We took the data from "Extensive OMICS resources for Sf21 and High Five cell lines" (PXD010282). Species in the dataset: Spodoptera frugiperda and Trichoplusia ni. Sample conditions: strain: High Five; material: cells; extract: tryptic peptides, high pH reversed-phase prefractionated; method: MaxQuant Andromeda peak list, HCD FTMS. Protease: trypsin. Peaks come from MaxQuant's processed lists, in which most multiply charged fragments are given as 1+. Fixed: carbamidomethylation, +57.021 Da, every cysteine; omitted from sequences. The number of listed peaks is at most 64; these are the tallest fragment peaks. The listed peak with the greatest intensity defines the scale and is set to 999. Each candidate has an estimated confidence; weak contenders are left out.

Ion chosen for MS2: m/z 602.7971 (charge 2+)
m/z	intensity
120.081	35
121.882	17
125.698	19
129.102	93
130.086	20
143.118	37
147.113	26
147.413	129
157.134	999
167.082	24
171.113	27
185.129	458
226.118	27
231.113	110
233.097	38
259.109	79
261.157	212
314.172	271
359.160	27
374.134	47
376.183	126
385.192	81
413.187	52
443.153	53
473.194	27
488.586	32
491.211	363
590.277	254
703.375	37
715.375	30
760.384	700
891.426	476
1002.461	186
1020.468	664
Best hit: AIEMGLVDDNK
P(correct): 99%
Modifications: none; Formula: C50H85N13O19S; Source protein: Uncharacterized protein LOC113494126 isoform X1 (LOC113494126, A0A7E5VIJ3); Taxon: Trichoplusia ni; Order not shown by the fragments: A1-I2, G5-L6
Peaks accounted for: y1+ at 147.113, y2+ at 261.157, y3+ at 376.183, y4+ at 491.211, y5+ at 590.277, y7+ at 760.384, y8+ at 891.426, y9+ at 1020.468, b2+ at 185.129, b3+ at 314.172, y1-H2O+ at 129.102, y1-NH3+ at 130.086, y3-NH3+ at 359.160, y4-H2O+ at 473.194, y9-H2O+ at 1002.461, a2+ at 157.134, int GL-CO at 143.118, int GL at 171.113